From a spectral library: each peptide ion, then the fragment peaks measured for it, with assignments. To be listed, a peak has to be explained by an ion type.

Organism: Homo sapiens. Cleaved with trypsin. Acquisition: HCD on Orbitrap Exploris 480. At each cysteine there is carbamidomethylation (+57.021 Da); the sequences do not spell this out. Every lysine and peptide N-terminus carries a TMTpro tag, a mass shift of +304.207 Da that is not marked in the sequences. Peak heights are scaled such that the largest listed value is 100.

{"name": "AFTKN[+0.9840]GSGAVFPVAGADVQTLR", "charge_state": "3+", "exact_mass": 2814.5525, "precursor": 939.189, "mz_array": [120.081,169.133,175.119,197.128,305.214,376.251,523.319,528.837,586.351,616.376,658.378,686.886,722.407,771.941,845.474,859.461,913.472,930.497,1029.569,1126.620,1273.689,1372.763,1443.802,1500.818,1644.870,1759.896], "intensity_array": [36,15,52,10,40,30,11,14,70,59,10,10,58,61,44,28,52,35,12,100,50,19,10,10,69,17], "ion": ["immonium F","internal-PV-CO","y1","internal-PV","cleaved tag","b1","b2","b4²⁺","b5²⁺","y5","b7²⁺","b8²⁺","b9²⁺","b10²⁺","b11²⁺","y8","y9-NH3","y9","y10","y11","y12","b8","b9","y15","y17","y18"]}
Estimated probability: 99%